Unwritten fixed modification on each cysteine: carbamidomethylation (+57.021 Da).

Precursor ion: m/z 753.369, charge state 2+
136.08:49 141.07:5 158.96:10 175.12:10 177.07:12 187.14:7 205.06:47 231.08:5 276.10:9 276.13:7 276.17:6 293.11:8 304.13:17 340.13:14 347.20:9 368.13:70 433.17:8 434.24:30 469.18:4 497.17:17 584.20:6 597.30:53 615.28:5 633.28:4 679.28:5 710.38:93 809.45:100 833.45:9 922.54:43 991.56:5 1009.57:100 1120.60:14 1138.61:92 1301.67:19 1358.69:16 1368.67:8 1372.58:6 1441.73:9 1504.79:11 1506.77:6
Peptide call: M(+15.99)GYESLVLYSATR
Conf.: 0.99
Modifications: oxidation on M1
Formula: C66H104N16O22S
Monoisotopic mass: 1504.7232 Da
Bond coverage: 12 of 12
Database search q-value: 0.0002
Source protein: Glycosyltransferase 2-like domain-containing protein (NVIE_008700, A0A060HPF0)
Observed mass: 1504.723 Da
Residues whose order the peaks leave open: none
Fragment assignments:
136.08 49 immonium Y
141.07 5 b2-64
158.96 10 unknown
175.12 10 y1
177.07 12 a2
187.14 7 unknown
205.06 47 b2
231.08 5 unknown
276.10 9 unknown
276.13 7 unknown
276.17 6 y2
293.11 8 internal YE
304.13 17 b3-64
340.13 14 a3
347.20 9 y3
368.13 70 b3
433.17 8 b4-64
434.24 30 y4
469.18 4 a4
497.17 17 b4
584.20 6 b5
597.30 53 y5
615.28 5 unknown
633.28 4 b6-64
679.28 5 b6-18
710.38 93 y6
809.45 100 y7
833.45 9 unknown
922.54 43 y8
991.56 5 y9-18
1009.57 100 y9
1120.60 14 y10-18
1138.61 92 y10
1301.67 19 y11
1358.69 16 y12
1368.67 8 unknown
1372.58 6 unknown
1441.73 9 unknown
1504.79 11 unknown
1506.77 6 unknown

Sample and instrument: Organism(s): Nitrososphaera viennensis EN76. The sample: strain: EN76; material: membrane fraction; medium: freshwater medium with ammonium chloride and pyruvate; setting: continuous bioreactor culture; extract: n-dodecyl-beta-D-maltoside solubilised membrane proteins, gel bands. The sample was digested using trypsin. Data acquired on Q Exactive HF. Where isotope peaks gave a fragment's charge, it was converted to its singly charged m/z.